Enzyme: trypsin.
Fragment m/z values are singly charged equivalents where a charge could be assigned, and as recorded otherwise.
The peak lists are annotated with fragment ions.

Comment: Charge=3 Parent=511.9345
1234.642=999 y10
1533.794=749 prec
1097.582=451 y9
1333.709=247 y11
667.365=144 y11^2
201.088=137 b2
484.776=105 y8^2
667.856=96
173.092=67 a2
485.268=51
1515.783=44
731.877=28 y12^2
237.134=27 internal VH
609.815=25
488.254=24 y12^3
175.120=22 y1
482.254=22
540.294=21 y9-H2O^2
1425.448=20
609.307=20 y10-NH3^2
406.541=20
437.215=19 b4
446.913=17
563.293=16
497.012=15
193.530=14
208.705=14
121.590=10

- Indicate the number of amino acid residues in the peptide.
  It has 13 residues.

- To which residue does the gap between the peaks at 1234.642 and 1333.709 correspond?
  gap=99.067; residue=valine (V); residue mass=99.068

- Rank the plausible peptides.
  AEVHEVLSNSHRR (very high)